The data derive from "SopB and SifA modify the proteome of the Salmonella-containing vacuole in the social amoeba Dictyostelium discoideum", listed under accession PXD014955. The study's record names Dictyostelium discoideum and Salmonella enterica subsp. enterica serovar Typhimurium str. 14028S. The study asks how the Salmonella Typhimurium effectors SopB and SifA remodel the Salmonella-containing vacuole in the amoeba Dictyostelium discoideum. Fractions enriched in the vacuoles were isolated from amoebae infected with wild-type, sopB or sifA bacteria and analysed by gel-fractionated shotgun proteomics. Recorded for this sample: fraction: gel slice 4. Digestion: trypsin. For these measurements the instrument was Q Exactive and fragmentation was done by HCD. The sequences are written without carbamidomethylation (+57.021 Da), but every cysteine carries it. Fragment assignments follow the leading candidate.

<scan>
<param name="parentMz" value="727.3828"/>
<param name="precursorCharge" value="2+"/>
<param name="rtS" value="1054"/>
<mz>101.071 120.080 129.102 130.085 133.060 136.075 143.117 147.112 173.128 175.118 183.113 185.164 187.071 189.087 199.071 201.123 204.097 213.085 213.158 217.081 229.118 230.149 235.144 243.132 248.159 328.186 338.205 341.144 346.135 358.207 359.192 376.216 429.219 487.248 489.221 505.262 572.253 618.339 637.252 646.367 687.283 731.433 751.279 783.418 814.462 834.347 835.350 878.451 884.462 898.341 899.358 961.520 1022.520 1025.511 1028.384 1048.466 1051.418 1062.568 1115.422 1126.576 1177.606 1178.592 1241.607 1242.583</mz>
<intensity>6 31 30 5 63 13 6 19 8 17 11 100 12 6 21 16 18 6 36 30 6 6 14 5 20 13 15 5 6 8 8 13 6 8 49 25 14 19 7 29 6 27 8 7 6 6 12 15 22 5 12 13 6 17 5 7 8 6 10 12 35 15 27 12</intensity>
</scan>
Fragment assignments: 147.112 (y1+); 248.159 (y2+); 376.216 (y3+); 505.262 (y4+); 618.339 (y5+); 731.433 (y6+); 878.451 (y7+); 1025.511 (y8+); 1126.576 (y9+); 1241.607 (y10+); 213.158 (b2+); 328.186 (b3+); 129.102 (y1-H2O+); 130.085 (y1-NH3+); 230.149 (y2-H2O+); 358.207 (y3-H2O+); 359.192 (y3-NH3+); 487.248 (y4-H2O+); 814.462 (y7-CH4SO+); 1177.606 (y10-CH4SO+); 185.164 (a2+); 101.071 (imm Q); 120.080 (imm F)
Match: VLDTFM(ox)LLEQTK
ID confidence: confident
Molecular formula: C65H108N14O21S | Monoisotopic mass: 1452.7534 Da | Mass error: -1.6 ppm | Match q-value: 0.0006 | Protein: Alpha-actinin A (abpA, P05095) | Protein positions: 257-268 | Precursor neutral mass: 1452.751 Da | Order taken from the database: V1-L2